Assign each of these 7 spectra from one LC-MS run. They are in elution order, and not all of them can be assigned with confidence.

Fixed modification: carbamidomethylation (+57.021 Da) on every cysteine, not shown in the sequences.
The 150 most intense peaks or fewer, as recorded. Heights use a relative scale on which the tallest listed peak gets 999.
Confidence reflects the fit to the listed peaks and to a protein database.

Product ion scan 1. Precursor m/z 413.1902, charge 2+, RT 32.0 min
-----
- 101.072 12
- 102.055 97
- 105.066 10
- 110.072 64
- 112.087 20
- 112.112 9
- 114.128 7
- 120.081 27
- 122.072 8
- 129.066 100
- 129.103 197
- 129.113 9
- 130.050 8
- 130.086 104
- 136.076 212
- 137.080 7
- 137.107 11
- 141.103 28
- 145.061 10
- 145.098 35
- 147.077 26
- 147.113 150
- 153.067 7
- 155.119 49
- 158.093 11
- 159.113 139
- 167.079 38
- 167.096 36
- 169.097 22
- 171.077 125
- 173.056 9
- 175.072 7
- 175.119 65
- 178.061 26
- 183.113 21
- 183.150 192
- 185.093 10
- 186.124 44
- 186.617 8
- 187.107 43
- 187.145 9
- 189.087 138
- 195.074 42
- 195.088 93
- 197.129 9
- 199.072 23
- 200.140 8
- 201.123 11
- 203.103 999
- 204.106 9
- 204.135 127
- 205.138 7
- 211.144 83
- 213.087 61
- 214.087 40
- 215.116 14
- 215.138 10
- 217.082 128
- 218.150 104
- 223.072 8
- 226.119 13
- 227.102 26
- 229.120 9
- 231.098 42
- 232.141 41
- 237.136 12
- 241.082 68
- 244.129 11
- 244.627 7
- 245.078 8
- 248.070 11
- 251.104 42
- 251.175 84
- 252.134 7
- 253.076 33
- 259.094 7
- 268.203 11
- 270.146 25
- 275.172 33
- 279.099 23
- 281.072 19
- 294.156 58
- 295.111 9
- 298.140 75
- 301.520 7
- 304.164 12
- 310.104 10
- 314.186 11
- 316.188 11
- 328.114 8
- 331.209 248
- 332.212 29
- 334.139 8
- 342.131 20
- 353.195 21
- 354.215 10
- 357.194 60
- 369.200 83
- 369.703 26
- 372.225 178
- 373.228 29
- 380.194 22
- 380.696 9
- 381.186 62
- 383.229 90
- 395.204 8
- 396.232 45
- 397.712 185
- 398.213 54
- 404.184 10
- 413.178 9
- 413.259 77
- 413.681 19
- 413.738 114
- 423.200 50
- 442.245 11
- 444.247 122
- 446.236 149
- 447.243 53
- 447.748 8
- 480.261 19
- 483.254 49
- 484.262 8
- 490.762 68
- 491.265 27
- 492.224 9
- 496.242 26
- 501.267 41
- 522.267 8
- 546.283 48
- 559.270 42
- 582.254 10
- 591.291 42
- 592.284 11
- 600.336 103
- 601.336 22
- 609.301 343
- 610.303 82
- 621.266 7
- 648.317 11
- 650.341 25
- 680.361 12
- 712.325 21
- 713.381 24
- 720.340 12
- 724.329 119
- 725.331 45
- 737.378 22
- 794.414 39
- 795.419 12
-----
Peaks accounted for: 175.119 y1; 232.141 y2; 331.209 y3; 446.236 y4; 609.301 y5; 724.329 y6; 217.082 b2; 158.093 y1-NH3; 215.116 y2-NH3; 314.186 y3-NH3; 591.291 y5-H2O; 199.072 b2-H2O; 189.087 a2; 404.184 precursor-H2O++; 112.087 immonium R-NH3; 129.113 immonium R; 136.076 immonium Y; 137.080 immonium Y 13C; 332.212 y3 13C; 447.243 y4 13C; 610.303 y5 13C; 725.331 y6 13C
Peptide call: TDYDVGR - firm
Probable co-eluting peptide: EESVGHVEPAGK, 3+, precursor 413.54. Ions: 147.113 y1; 204.135 y2; 259.094 b2; 275.172 y3; 372.225 y4; 501.267 y5; 600.336 y6; 794.414 y8

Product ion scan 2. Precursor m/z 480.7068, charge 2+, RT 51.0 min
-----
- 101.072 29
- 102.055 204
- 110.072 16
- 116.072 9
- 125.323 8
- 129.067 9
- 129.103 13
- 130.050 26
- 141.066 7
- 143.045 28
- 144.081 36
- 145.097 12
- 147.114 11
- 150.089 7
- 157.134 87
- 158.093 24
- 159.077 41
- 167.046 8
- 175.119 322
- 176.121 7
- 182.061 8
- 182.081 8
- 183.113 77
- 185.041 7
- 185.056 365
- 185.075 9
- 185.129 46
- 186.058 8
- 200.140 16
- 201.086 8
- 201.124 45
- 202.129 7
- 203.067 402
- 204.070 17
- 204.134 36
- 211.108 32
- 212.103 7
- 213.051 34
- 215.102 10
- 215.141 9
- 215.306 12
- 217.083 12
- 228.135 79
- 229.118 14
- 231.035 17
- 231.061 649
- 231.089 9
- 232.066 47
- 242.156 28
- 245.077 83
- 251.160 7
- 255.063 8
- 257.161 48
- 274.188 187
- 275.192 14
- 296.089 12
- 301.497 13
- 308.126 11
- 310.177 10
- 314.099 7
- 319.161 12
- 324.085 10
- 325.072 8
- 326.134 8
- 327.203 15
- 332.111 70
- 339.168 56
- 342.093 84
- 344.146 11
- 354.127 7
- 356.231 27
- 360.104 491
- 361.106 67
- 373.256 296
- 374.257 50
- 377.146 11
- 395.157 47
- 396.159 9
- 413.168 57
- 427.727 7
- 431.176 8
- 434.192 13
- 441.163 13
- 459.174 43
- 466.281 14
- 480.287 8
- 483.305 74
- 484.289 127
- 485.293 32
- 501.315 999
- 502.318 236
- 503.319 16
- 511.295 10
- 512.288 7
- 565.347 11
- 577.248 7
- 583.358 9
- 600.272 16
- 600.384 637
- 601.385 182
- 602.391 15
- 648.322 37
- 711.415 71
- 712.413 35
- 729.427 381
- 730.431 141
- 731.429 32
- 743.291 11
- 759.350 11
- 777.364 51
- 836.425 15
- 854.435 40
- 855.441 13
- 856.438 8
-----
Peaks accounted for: no assignments
Peptide call: no reliable match
Part of the spectrum fits: DDEVQVVR, 2+, precursor 480.24. Ions: 175.119 y1; 231.061 b2; 274.188 y2; 360.104 b3; 373.256 y3; 459.174 b4; 501.315 y4; 600.384 y5; 729.427 y6

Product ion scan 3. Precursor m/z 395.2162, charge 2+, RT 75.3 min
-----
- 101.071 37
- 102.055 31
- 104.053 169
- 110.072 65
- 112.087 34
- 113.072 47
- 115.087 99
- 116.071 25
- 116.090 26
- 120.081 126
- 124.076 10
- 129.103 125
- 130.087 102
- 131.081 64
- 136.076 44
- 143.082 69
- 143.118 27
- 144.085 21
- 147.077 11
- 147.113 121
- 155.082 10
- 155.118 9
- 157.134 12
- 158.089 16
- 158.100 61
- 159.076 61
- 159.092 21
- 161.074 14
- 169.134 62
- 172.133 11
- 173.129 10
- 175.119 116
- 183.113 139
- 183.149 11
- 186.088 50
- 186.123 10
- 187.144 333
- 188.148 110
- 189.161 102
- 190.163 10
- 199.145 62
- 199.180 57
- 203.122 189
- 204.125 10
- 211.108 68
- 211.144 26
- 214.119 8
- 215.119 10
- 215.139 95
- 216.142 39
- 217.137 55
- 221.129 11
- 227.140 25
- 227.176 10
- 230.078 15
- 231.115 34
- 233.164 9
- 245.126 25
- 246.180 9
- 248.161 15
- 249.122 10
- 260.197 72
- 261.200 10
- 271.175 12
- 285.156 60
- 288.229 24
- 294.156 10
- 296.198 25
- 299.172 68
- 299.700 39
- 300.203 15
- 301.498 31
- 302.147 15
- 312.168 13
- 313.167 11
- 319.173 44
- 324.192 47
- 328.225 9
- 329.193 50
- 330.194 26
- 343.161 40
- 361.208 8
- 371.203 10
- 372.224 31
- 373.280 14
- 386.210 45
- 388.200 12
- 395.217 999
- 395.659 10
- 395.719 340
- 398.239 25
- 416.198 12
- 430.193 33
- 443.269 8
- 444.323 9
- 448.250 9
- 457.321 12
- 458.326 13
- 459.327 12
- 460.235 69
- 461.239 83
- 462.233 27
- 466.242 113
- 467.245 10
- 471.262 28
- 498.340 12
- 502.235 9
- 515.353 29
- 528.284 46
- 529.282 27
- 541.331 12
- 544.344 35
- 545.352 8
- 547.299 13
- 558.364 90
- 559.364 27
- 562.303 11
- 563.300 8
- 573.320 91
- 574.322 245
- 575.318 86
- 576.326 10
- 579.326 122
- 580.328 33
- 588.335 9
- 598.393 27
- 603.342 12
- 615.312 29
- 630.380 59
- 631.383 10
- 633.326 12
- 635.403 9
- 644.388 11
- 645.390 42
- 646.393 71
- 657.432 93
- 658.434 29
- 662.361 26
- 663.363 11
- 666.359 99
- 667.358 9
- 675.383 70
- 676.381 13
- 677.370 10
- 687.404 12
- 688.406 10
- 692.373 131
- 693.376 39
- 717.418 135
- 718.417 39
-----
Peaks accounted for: 175.119 y1; 319.173 y3; 466.242 y4; 579.326 y5; 211.108 b2; 324.192 b3; 471.262 b4; 528.284 b5; 615.312 b6; 245.126 y2-NH3; 302.147 y3-NH3; 562.303 y5-NH3; 183.113 a2; 296.198 a3; 443.269 a4; 386.210 precursor-H2O++; 395.217 precursor++; 101.071 immonium Q; 112.087 immonium R-NH3; 120.081 immonium F; 395.719 precursor++ 13C; 467.245 y4 13C; 580.328 y5 13C
Peptide call: [Gln->pyro-Glu]-QVLFGSR - tentative

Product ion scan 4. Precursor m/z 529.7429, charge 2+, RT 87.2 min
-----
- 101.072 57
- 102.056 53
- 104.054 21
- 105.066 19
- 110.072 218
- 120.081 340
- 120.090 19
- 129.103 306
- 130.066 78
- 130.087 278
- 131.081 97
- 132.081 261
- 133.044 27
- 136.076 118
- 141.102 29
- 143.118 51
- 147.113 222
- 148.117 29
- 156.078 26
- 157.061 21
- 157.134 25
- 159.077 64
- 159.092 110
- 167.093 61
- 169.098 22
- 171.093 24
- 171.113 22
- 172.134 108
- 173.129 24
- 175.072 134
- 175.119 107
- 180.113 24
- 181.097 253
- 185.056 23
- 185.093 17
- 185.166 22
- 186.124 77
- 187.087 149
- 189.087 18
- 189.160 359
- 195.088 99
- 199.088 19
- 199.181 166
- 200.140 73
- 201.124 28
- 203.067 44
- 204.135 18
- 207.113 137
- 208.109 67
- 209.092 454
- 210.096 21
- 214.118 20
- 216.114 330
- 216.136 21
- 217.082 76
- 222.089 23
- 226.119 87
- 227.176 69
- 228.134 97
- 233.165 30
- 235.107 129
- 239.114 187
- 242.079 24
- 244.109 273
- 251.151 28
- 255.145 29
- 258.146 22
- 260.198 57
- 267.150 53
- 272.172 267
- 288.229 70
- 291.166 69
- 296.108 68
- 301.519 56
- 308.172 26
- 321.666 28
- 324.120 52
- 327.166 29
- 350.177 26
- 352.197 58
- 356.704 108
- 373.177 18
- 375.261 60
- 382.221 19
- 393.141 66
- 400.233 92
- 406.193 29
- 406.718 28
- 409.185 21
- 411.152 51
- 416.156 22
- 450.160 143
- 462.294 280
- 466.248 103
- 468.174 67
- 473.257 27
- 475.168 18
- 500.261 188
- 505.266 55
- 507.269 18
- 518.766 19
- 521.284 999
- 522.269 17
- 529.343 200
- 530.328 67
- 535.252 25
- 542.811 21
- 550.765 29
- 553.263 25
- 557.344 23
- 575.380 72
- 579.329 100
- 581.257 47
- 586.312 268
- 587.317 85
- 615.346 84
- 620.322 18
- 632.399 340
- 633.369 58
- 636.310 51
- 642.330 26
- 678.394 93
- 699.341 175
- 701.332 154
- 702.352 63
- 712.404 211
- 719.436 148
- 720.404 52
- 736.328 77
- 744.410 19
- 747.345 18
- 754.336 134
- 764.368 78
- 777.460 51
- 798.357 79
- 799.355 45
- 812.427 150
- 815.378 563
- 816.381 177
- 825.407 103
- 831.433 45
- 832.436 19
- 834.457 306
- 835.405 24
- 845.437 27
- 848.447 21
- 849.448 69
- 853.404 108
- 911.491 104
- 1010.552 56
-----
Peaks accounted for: 175.119 y1; 272.172 y2; 400.233 y3; 586.312 y4; 701.332 y5; 815.378 y6; 244.109 b2; 255.145 y2-NH3; 382.221 y3-H2O; 798.357 y6-NH3; 216.114 a2; 101.072 immonium Q; 159.092 immonium W; 587.317 y4 13C; 799.355 y6-NH3 13C; 816.381 y6 13C
Peptide call: GWNDWQPR - good

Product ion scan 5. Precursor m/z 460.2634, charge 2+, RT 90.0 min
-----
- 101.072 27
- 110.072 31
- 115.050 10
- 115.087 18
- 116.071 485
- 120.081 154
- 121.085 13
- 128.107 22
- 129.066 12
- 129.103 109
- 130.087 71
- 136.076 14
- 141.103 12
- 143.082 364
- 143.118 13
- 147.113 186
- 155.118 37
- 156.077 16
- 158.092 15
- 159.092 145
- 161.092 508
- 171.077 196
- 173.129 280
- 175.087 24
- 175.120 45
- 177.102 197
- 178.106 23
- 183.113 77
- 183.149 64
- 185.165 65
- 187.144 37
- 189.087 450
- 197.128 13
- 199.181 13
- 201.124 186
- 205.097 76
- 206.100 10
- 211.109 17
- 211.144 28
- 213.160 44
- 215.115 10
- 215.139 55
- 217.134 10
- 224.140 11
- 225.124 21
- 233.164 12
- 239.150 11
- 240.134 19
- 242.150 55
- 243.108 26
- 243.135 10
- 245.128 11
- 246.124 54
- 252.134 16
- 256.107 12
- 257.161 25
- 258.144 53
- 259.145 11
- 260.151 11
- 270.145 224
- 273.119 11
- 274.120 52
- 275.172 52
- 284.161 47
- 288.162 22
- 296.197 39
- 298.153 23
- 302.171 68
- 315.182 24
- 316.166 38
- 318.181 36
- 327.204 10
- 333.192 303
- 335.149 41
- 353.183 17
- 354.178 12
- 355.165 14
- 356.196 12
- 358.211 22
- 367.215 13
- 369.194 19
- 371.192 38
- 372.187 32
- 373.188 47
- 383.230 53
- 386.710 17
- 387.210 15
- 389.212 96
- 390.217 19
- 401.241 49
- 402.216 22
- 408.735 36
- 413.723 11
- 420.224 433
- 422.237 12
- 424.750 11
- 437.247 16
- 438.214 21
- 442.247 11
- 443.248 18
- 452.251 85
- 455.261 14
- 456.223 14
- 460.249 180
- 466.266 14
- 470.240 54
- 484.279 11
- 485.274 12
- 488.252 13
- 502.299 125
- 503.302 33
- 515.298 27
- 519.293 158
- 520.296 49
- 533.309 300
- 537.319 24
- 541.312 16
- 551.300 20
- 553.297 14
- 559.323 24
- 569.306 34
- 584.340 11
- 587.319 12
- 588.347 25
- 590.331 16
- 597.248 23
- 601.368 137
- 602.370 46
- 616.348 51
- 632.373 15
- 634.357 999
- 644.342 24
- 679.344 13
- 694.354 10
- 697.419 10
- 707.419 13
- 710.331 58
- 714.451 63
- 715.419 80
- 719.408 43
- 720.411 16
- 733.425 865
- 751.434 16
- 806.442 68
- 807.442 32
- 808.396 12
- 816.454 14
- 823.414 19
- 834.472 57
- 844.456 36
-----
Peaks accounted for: 147.113 y1; 275.172 y2; 422.237 y3; 519.293 y4; 632.373 y5; 719.408 y6; 806.442 y7; 201.124 b2; 401.241 b4; 129.103 y1-H2O; 130.087 y1-NH3; 257.161 y2-H2O; 258.144 y2-NH3; 183.113 b2-H2O; 270.145 b3-H2O; 383.230 b4-H2O; 173.129 a2; 101.072 immonium Q; 120.081 immonium F; 121.085 immonium F 13C; 520.296 y4 13C; 720.411 y6 13C; 807.442 y7 13C
Peptide call: LSSLPFQK - good

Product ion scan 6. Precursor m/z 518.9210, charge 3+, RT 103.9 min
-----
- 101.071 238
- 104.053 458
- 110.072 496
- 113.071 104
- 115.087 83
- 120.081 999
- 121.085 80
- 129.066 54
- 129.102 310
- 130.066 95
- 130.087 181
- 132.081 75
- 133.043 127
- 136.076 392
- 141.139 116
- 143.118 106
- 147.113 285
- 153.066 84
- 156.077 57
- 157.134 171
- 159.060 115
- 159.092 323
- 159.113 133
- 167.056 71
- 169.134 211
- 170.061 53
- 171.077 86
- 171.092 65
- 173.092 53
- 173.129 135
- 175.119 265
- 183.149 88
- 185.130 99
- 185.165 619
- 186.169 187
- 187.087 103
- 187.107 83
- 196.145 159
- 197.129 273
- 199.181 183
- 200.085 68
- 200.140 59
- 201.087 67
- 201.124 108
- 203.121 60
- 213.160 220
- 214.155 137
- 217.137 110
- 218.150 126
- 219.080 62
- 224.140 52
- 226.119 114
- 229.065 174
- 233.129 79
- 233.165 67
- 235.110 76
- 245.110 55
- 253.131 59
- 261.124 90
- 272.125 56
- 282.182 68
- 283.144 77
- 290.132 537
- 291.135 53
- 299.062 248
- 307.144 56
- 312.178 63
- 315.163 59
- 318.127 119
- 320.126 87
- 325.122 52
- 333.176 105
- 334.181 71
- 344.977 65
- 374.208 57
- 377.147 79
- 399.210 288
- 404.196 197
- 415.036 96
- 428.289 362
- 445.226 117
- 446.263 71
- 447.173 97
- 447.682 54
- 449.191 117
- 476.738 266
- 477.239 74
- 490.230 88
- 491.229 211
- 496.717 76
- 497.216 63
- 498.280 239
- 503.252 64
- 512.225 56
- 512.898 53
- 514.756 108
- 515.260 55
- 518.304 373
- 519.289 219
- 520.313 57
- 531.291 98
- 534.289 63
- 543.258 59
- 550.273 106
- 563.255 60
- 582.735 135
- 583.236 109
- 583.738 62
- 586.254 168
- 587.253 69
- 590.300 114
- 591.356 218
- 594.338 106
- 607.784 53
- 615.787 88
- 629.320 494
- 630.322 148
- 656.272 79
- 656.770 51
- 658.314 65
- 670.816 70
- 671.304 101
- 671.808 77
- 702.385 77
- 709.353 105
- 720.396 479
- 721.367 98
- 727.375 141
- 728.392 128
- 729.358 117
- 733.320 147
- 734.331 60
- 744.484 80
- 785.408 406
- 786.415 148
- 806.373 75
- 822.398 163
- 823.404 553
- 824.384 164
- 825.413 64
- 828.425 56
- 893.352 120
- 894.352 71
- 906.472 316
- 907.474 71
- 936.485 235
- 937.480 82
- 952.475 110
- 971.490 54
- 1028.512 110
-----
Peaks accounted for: no assignments
Peptide call: unknown

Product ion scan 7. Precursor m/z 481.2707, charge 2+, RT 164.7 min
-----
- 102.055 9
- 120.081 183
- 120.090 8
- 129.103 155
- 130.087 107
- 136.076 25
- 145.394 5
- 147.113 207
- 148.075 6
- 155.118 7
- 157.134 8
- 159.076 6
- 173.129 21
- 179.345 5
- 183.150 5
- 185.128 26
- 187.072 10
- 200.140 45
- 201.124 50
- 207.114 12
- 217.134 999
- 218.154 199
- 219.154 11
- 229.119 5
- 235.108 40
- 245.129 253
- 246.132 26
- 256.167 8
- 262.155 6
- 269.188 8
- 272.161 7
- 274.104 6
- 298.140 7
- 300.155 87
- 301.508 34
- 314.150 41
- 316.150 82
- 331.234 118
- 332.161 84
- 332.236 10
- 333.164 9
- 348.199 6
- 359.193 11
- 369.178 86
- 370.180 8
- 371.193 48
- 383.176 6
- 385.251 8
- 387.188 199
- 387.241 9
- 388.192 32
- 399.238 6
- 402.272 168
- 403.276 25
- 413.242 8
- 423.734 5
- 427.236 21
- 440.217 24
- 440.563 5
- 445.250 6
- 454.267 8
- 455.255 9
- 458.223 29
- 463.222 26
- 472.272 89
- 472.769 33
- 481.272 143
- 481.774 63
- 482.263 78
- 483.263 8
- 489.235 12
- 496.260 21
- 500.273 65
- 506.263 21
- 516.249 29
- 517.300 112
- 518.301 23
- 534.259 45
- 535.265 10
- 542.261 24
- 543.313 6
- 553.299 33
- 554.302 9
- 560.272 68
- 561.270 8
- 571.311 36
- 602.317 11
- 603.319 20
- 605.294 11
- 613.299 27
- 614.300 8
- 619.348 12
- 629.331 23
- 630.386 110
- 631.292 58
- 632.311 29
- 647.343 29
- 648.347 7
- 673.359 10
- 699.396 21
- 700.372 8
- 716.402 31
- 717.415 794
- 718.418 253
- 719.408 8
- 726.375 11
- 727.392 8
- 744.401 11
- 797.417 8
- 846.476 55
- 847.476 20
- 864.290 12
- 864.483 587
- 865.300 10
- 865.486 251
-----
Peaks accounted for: 147.113 y1; 218.154 y2; 331.234 y3; 402.272 y4; 517.300 y5; 630.386 y6; 332.161 b3; 445.250 b4; 560.272 b5; 744.401 b7; 129.103 y1-H2O; 130.087 y1-NH3; 200.140 y2-H2O; 201.124 y2-NH3; 385.251 y4-NH3; 500.273 y5-NH3; 314.150 b3-H2O; 427.236 b4-H2O; 542.261 b5-H2O; 613.299 b6-H2O; 726.375 b7-H2O; 797.417 b8-H2O; 716.402 a7; 472.272 precursor-H2O++; 481.272 precursor++; 256.167 int AIA; 300.155 int ALD; 371.193 int ALDA; 413.242 int LDAI; 332.236 y3 13C; 333.164 b3 13C; 403.276 y4 13C; 472.769 precursor-H2O++ 13C; 481.774 precursor++ 13C; 518.301 y5 13C; 561.270 b5 13C; 614.300 b6-H2O 13C
Peptide call: IM[Oxidation]ALDAIAK - good

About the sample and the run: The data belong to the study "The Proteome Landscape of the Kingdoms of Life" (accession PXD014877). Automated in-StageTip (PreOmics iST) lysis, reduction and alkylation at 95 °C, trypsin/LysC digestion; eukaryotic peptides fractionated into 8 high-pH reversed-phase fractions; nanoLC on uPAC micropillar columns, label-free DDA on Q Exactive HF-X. Recorded for this sample: organism: Gallus gallus; fraction: high-pH fraction 7. Enzyme: trypsin. MS2 fragmentation method: HCD.